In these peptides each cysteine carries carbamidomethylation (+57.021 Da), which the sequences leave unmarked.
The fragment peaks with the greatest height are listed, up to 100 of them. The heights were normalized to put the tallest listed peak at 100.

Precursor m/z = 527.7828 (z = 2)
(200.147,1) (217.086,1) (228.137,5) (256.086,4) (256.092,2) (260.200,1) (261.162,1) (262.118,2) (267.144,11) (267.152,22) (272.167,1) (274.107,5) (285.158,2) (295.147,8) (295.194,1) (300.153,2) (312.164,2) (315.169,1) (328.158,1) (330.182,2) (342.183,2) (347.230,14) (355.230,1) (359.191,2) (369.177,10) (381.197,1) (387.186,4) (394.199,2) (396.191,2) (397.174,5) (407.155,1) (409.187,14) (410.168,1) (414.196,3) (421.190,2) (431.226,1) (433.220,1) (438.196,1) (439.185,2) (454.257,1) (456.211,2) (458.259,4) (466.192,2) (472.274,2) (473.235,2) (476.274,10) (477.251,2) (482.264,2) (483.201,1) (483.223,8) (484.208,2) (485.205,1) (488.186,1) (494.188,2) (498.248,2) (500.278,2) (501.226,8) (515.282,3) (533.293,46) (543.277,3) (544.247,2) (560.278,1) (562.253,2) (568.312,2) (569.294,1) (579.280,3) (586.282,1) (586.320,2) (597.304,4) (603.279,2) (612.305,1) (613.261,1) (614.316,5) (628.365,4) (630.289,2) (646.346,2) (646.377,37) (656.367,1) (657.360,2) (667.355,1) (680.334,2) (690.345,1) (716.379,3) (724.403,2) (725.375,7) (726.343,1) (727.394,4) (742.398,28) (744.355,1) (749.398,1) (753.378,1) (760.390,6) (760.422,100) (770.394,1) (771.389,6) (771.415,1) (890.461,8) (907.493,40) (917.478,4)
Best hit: FFNLGESIK
How sure: 99%
Molecular formula: C50H75N11O14
Neutral mass: 1053.551 Da
Residues the ladder does not order: I8-K9
Fragment annotation: NL internal = 228.137; GES-H2O internal = 256.092; y2 = 260.200; FN internal = 262.118; y5 2+ = 267.152; GES internal = 274.107; NLG internal = 285.158; b2 = 295.147; y3 = 347.230; a3 = 381.197; LGES internal = 387.186; b3 = 409.187; y4-H2O = 458.259; y4 = 476.274; y5-H2O = 515.282; y5 = 533.293; y6-H2O = 628.365; y6 = 646.377; y7-H2O = 742.398; y7 = 760.422; y8-NH3 = 890.461; y8 = 907.493

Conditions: Digestion protease: trypsin. The instrument used was timsTOF Pro.